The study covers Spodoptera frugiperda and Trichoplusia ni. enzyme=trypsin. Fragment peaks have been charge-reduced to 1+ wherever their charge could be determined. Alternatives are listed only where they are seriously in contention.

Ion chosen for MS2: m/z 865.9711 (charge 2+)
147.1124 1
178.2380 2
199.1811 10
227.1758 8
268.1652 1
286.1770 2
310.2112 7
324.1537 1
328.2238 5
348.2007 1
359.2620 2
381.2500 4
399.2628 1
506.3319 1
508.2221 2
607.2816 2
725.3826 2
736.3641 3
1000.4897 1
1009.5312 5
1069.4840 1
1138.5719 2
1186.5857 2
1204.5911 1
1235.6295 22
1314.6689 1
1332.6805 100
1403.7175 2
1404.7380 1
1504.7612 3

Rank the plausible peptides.
#1 IITAPPEGQVQYTSVK	high

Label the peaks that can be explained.
y1+ = 147.1124 | a2+ = 199.1811 | b2+ = 227.1758 | int(ITA-H2O) = 268.1652 | int(ITA) = 286.1770 | b3-H2O+ = 310.2112 | int(PPE) = 324.1537 | b3+ = 328.2238 | b4-H2O+ = 381.2500 | b4+ = 399.2628 | y6+ = 725.3826 | y9+ = 1009.5312 | y10+ = 1138.5719 | y11+ = 1235.6295 | y12-H2O+ = 1314.6689 | y12+ = 1332.6805 | y13+ = 1403.7175 | y14+ = 1504.7612

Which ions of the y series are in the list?
y1, y6, y9, y10, y11, y12, y13 and y14.

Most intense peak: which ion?
Peak at m/z 1332.6805, assigned y12+: the last 12 residues (PPEGQVQYTSVK), charge 1+.

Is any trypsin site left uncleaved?
Zero missed sites.